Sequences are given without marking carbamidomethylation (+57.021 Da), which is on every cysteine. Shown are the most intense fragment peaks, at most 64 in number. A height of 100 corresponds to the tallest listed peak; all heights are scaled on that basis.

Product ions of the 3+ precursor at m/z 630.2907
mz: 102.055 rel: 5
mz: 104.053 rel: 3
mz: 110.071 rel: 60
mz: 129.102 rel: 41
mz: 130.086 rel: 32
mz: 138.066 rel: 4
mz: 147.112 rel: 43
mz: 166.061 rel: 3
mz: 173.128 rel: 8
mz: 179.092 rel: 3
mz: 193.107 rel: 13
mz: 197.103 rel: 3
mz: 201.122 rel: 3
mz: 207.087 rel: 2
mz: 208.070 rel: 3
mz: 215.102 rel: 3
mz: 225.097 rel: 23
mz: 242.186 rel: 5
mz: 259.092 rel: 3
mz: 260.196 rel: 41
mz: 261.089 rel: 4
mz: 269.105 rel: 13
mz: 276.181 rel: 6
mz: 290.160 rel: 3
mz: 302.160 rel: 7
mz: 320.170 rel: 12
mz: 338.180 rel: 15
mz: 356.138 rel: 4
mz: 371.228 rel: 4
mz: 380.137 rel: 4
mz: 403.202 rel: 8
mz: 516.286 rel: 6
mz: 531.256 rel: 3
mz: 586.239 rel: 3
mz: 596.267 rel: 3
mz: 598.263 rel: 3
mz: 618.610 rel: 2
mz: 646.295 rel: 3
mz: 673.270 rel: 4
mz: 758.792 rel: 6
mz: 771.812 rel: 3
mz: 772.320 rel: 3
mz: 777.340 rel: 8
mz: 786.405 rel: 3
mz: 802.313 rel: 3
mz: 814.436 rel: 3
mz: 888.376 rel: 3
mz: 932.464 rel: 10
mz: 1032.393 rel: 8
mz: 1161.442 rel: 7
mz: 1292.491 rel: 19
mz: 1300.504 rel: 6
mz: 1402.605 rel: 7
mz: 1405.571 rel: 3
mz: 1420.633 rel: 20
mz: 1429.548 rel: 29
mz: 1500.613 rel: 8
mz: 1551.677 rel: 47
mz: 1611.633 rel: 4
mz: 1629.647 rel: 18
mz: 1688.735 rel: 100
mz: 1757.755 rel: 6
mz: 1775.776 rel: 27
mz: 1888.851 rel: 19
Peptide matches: none found
Measured neutral mass: 1887.850 Da

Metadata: Biological source: Saccharomycopsis capsularis. Recorded for this sample: strain: CBS5638; material: cells; treatment: sporulation; time: 24 days; medium: YM agar. The protease here was trypsin. Note that the instrument was Q Exactive. Peaks come from MaxQuant's processed lists, in which most multiply charged fragments are given as 1+.